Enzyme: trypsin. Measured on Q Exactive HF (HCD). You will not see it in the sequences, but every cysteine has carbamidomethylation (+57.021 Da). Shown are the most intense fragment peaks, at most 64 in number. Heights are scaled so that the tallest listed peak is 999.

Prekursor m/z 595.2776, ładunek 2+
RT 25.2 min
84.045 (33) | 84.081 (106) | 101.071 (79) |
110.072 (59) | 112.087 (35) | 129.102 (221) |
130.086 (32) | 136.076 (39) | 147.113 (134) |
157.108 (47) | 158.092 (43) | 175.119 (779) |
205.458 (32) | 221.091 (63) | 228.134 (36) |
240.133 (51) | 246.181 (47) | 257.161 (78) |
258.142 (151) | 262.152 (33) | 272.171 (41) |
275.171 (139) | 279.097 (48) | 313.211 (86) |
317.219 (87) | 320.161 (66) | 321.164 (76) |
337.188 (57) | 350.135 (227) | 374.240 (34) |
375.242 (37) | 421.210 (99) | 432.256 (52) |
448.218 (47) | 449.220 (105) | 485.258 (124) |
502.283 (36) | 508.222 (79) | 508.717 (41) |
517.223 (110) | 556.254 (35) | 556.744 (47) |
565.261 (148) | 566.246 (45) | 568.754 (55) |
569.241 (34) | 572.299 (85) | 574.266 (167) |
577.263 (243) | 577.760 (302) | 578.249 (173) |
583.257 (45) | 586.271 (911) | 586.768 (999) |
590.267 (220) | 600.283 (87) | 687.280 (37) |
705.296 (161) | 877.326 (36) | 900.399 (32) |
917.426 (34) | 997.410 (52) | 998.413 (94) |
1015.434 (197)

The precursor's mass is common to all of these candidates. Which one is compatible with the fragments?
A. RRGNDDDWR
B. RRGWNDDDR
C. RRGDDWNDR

C: RRGDDWNDR. b and y ions matched: 6 for A, 7 for B and 10 for C.

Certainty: very high, 99%
Identified fragments: p-17(2+) = 586.77, p-18(2+) = 586.27, y1 = 175.12, y4 = 590.27, b8 = 1015.43, y5 = 705.30, b4 = 485.26, y8(2+) = 517.22, b8-17 = 998.41, b5 = 600.28, b2 = 313.21, b8(2+) = 508.22, b8-18 = 997.41, y1-18 = 157.11, b5-17 = 583.26, y1-17 = 158.09, y8-17(2+) = 508.72, y5-18 = 687.28, immonium R-17 = 112.09, b7 = 900.40